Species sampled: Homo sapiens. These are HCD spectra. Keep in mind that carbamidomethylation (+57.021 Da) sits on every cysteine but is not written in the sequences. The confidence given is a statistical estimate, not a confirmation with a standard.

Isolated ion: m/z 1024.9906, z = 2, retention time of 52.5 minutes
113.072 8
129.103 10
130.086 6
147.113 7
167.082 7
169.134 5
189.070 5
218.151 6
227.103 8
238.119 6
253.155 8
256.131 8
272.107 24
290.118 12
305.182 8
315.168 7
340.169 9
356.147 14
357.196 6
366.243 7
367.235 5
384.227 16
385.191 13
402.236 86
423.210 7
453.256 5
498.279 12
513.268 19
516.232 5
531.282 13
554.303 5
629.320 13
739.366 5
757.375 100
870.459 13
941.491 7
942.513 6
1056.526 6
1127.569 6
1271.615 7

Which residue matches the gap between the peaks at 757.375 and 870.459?
Gap: 113.084 | Match: leucine or isoleucine (L/I) | Residue mass: 113.084

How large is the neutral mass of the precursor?
The value is 2047.967 Da, the product of (m/z − 1.00728) and 2.

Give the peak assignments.
129.103 y1-H2O; 130.086 y1-NH3; 147.113 y1; 189.070 b2; 218.151 y2; 227.103 internal-PE; 238.119 internal-PSA-H2O; 256.131 internal-PSA; 272.107 b3-H2O; 290.118 b3; 305.182 y3; 356.147 internal-PEE; 384.227 y4-H2O; 385.191 b4-H2O; 402.236 y4; 498.279 b5-H2O; 513.268 y5-H2O; 531.282 y5; 629.320 b6-H2O; 739.366 y7-H2O; 757.375 y7; 870.459 y8; 941.491 y9; 1056.526 y10; 1127.569 y11; 1271.615 y13

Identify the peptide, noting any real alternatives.
1. GMTLLMMGSADALPEEPSAK: 99%

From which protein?
Ubiquitin carboxyl-terminal hydrolase 14 (USP14, P54578), residues 66 to 85.

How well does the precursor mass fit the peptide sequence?
theoretical_mz=1024.9887; error=+1.9 ppm.

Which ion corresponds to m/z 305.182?
m/z 305.182 is y3: the last 3 residues (SAK), charge 1+.

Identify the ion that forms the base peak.
m/z 757.375 is identified as y7, representing the last 7 residues (PEEPSAK), charge 1+.